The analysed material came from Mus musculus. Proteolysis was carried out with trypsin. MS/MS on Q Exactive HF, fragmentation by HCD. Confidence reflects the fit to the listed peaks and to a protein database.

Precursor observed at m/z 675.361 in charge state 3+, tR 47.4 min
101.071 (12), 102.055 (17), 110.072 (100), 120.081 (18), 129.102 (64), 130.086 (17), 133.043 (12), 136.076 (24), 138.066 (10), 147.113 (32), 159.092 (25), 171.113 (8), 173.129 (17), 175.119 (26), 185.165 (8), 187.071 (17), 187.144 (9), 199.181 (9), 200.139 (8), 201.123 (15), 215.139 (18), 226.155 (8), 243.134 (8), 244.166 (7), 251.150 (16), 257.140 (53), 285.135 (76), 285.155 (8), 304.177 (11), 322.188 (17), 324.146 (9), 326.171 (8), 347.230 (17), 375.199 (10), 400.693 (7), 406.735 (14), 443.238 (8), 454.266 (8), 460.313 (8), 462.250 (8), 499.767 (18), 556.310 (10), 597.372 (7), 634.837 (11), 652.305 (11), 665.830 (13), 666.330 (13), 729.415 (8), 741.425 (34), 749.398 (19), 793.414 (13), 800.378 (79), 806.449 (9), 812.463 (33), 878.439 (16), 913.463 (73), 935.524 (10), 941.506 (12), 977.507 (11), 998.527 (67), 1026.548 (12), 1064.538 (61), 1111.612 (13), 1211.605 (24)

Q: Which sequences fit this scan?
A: KPEVSGSDILGEAGSHISLK [99%]

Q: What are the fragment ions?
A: 147.113 is y1; 347.230 is y3; 460.313 is y4; 597.372 is y5; 741.425 is y7; 812.463 is y8; 406.735 is y8++; 941.506 is y9; 998.527 is y10; 499.767 is y10++; 1111.612 is y11; 556.310 is y11++; 226.155 is b2; 454.266 is b4; 800.378 is b8; 400.693 is b8++; 913.463 is b9; 1026.548 is b10; 129.102 is y1-H2O; 130.086 is y1-NH3; 462.250 is y9-H2O++; 171.113 is int(LG); 173.129 is int(IS-CO); 187.071 is int(GE); 201.123 is int(IS); 251.150 is int(HI); 326.171 is int(PEV); 102.055 is imm E; 110.072 is imm H